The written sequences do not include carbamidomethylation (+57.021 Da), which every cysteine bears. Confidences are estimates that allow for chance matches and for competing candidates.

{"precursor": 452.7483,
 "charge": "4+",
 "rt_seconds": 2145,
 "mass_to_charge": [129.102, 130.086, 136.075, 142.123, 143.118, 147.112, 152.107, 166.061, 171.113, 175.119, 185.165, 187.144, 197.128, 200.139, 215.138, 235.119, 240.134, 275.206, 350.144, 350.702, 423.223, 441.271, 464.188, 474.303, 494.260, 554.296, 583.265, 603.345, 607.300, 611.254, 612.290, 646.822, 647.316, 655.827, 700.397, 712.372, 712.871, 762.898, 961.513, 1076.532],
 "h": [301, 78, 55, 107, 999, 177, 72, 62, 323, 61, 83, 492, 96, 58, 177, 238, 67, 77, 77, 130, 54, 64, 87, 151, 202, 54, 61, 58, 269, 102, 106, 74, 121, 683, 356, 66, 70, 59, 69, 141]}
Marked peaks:
a2+	143.12
y11++	655.83
int LT-CO	187.14
y6+	700.40
b2+	171.11
y1-H2O+	129.10
y10++	607.30
int PH	235.12
y1+	147.11
int LT	215.14
y4+	474.30
y9+	1076.53
y6++	350.70
y11-NH3++	647.32
int PHDNF	611.25
int LT-H2O	197.13
int PHDN	464.19
y1-NH3+	130.09
y2+	275.21
int PHD	350.14
y11-H2O++	646.82
y12++ isotope	712.87
b9+	961.51
y12++	712.37
y13++	762.90
y5+	603.35
int PEAQK	554.30
Hits: {"AVLTIPHDNFPEAQKK": "99%"}
Elemental formula: C82H130N22O24; Precursor error: +0.7 ppm; Matched intensity: 84%; Cleavages seen: 12 of 15; Protein: SAG-related sequence SRS51 (TGGT1_308840, S7W107); Protein's organism: Toxoplasma gondii; Stretches of unproven order: A1-V2, D8-N9, A13-Q14

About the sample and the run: Origin (species): Toxoplasma gondii GT1. Digestion was done with trypsin. These spectra were measured on Q Exactive Plus.